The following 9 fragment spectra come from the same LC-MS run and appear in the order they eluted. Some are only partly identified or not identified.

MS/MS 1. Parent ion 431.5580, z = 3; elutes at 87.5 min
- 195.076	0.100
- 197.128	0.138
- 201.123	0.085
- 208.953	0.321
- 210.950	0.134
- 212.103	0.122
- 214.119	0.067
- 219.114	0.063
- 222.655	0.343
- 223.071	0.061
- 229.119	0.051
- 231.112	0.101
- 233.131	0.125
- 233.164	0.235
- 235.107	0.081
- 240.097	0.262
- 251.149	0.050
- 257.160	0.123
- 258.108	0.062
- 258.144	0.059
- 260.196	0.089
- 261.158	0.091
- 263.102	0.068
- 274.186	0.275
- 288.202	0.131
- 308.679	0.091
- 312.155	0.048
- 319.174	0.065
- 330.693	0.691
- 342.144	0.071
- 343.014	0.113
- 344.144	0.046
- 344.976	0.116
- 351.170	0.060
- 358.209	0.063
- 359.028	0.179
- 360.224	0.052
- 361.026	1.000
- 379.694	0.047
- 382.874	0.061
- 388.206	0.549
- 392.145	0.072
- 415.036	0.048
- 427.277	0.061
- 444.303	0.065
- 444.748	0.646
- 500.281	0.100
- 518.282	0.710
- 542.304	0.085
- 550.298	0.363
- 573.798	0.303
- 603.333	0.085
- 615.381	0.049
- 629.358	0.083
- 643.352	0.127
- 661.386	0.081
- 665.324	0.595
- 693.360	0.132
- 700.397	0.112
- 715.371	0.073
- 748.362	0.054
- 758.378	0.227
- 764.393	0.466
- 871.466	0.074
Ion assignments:
mz,ion
288.20,y2
444.30,y3
222.66,y3^2+
330.69,y5^2+
388.21,y6^2+
444.75,y7^2+
518.28,y8^2+
258.11,b2
427.28,y3-NH3
542.30,y4-NH3
643.35,y5-NH3
758.38,y6-NH3
379.69,y6-NH3^2+
871.47,y7-NH3
573.80,y9-NH3^2+
240.10,b2-H2O
Assignment: EQFLDTDRLR, probability 99%

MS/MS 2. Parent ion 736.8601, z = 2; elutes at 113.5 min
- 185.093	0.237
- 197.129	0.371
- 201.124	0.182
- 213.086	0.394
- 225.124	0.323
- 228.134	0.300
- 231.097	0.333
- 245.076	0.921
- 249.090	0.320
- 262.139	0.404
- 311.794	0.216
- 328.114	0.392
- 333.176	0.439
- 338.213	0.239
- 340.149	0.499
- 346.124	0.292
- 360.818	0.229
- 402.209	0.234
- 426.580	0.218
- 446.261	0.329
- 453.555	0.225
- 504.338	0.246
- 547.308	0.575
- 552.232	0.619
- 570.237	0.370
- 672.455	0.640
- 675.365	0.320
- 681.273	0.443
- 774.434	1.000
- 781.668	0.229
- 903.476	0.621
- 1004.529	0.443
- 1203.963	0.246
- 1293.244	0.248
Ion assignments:
mz,ion
262.14,y2
333.18,y3
446.26,y4
547.31,y5
675.37,y6
774.43,y7
903.48,y8
1004.53,y9
225.12,b2
340.15,b3
570.24,b5
552.23,b5-H2O
681.27,b6-H2O
197.13,a2
213.09,int(ET-H2O)
228.13,int(VQ)
231.10,int(ET)
245.08,int(DE)
328.11,int(DET-H2O)
346.12,int(DET)
Assignment: [-17.0265]-QLDETEVQTLADK, probability 99%

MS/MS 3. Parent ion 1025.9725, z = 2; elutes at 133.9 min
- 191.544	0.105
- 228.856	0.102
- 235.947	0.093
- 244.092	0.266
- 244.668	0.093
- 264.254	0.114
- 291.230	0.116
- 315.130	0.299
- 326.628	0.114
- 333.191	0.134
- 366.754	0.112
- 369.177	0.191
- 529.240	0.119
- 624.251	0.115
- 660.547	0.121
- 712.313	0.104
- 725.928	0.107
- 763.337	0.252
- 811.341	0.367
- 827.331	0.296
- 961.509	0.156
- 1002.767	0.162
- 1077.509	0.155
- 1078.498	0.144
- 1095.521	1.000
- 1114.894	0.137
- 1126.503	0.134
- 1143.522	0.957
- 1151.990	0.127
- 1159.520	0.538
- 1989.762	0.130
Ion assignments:
mz,ion
333.19,y2
1143.52,y10
244.09,b3
315.13,b4
1126.50,y10-NH3
Assignment: GADAVFTM[+15.9949]VPPNMNAADWK, probability 50%; GADAVFTMVPPNM[+15.9949]NAADWK, probability 5%; other, probability 45%

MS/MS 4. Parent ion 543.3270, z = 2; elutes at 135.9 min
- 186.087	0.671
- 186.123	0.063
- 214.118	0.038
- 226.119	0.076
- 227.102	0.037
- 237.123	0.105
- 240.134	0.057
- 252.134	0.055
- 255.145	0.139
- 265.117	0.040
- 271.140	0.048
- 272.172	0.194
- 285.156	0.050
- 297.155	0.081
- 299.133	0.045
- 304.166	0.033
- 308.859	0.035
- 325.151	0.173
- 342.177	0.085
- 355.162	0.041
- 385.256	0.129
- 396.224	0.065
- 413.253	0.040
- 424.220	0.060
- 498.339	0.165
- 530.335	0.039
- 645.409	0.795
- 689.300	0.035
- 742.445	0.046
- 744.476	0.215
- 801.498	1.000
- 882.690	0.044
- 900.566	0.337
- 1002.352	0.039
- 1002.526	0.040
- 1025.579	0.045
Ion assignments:
mz,ion
272.17,y2
385.26,y3
498.34,y4
645.41,y5
744.48,y6
801.50,y7
900.57,y8
186.09,b2
285.16,b3
342.18,b4
255.15,y2-NH3
325.15,b4-NH3
424.22,b5-NH3
186.12,int(NV-CO)
214.12,int(NV)
271.14,int(NVG)
304.17,int(GVF)
Assignment: ANVGVFLLPR, probability 99%

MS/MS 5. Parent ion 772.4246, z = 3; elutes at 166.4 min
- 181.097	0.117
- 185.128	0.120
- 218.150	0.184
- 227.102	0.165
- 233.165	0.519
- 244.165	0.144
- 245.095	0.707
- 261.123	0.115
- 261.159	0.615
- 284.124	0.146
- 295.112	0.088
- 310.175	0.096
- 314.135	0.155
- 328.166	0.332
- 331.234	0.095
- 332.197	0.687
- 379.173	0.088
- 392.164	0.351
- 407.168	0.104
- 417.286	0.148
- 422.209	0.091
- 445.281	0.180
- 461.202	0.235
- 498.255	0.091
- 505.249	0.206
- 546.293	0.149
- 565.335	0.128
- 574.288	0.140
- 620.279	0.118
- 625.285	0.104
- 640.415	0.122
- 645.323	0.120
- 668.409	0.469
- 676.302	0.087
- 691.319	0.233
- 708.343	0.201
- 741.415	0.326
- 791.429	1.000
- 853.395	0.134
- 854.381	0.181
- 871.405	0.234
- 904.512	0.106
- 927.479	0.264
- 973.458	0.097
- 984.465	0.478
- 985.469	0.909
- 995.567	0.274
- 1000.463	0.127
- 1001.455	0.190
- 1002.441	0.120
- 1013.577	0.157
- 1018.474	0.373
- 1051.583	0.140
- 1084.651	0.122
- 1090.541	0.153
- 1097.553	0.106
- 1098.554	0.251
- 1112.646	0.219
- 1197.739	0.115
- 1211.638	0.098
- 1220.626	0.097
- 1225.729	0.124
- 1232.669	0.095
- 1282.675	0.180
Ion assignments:
mz,ion
244.17,y2
741.42,y7
927.48,y9
1090.54,y10
668.41,b6
1013.58,b9
1112.65,b10
1225.73,b11
995.57,b9-H2O
640.42,a6
1084.65,a10
1197.74,a11
Assignment: LRELGVPFTVLYGEPGETLPK, probability 90%
Looks chimeric with: QTGHVNAYFPM[+15.9949]FIPESFIAK/3 at m/z 771.72, with y2 218.15, y3 331.23, y5 565.34, b7 708.34, y7 791.43, b8 871.41, y8 904.51, b9 1018.47, y9 1051.58

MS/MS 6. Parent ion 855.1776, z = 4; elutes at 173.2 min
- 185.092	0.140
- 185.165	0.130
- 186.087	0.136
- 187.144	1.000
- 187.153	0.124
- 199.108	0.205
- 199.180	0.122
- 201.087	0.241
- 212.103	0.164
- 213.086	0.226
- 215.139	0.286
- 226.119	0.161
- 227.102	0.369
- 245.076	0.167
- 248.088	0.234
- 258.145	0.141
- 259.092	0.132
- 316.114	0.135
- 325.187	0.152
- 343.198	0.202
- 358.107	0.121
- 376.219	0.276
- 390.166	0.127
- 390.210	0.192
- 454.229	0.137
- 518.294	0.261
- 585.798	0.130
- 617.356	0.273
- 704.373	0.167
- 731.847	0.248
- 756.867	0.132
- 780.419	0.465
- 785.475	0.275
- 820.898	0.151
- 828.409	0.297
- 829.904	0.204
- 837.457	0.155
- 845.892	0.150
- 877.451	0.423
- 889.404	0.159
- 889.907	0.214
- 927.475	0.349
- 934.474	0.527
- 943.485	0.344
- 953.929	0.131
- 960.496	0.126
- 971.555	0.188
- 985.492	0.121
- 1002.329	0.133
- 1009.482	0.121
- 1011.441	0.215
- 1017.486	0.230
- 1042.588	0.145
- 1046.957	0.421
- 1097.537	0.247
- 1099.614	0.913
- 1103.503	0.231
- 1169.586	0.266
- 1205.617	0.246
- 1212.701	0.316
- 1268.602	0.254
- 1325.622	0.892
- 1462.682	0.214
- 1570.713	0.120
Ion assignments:
mz,ion
390.21,y3
877.45,y7
934.47,y8
1097.54,y9
1268.60,y11
1325.62,y12
1462.68,y13
731.85,y13^2+
845.89,y15^2+
889.40,y16^2+
953.93,y17^2+
1011.44,y18^2+
1046.96,y19^2+
1103.50,y20^2+
785.48,b7
971.56,b8
1042.59,b9
1099.61,b10
1212.70,b11
316.11,int(ADE)
889.91,y16^2+ M+1
Assignment: KLISTLEWAGIIADESPMHGGNYGPYVQSQR, probability 99%

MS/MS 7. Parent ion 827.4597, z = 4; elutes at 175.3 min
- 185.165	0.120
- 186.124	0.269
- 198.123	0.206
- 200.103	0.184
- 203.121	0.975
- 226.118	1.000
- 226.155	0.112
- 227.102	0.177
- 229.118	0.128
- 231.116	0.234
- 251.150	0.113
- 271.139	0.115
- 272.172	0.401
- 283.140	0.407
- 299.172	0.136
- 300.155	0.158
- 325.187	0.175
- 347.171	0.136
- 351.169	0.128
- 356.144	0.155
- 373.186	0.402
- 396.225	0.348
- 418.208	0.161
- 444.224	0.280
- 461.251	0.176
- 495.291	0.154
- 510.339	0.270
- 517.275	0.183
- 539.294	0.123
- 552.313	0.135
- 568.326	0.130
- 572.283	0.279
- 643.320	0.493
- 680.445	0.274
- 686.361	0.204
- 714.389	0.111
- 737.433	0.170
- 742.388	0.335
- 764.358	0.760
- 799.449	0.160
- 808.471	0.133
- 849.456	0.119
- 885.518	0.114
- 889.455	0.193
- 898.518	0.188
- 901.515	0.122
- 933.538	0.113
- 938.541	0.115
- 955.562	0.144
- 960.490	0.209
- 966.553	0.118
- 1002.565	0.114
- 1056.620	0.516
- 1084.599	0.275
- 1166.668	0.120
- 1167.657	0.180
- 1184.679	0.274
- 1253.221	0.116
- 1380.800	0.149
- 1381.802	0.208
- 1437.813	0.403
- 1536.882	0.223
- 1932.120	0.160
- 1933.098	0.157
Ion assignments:
mz,ion
510.34,y4
680.45,y6
1056.62,y9
1184.68,y10
1380.80,y12
1437.81,y13
1536.88,y14
1932.12,y18
966.55,y18^2+
1253.22,y24^2+
231.12,b2
938.54,y8-NH3
1166.67,y10-H2O
1167.66,y10-NH3
203.12,a2
271.14,int(AQA)
283.14,int(PGQ)
299.17,int(QAV)
325.19,int(VPQ)
347.17,int(QFA)
373.19,int(PQF)
396.23,int(PGQI)
418.21,int(FAQA)
444.22,int(PQFA)
495.29,int(PGQIV)
552.31,int(PGQIVG)
572.28,int(PQFAQ)
643.32,int(PQFAQA)
1381.80,y12 M+1
Assignment: MVPQFAQAVFAGKPGQIVGPVQTQFGLHIIK, probability 90%

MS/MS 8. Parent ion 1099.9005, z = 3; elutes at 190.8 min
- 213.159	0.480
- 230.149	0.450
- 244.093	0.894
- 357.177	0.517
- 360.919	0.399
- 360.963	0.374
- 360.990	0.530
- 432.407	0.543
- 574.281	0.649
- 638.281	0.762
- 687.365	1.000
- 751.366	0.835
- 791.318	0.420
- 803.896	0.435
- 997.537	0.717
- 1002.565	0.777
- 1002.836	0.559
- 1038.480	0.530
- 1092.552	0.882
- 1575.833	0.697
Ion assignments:
mz,ion
638.28,y6
751.37,y7
1092.55,y10
1575.83,y15
244.09,b2
357.18,b3
997.54,b9
574.28,y6-CH4SO
687.37,y7-CH4SO
213.16,int(VL)
230.15,int(TK)
Assignment: NELTKPVNTPEEAEAVGIELAEVLLSM[+15.9949]GAEK, probability 60%; other, probability 40%

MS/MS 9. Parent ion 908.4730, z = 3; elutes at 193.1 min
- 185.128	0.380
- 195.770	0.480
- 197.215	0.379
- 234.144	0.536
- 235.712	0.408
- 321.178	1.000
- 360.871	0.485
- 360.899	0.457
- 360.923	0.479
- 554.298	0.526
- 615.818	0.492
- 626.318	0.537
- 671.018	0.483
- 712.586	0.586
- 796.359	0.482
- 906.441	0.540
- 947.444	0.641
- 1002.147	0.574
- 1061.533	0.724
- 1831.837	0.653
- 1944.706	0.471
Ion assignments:
mz,ion
234.14,y2
321.18,y3
906.44,y8
185.13,b2
947.44,b9
615.82,b12^2+
Assignment: AIGFAKDEDILGLFDLVEEVEVSSK, probability 90%

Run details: organism=Chlorobaculum tepidum TLS. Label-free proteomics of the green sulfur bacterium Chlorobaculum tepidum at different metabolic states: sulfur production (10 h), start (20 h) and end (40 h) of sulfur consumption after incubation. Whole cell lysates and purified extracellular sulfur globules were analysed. Sample details: material: whole cell lysate; time: 40 hours post incubation. The protease used was trypsin. The experiment used HCD for fragmentation.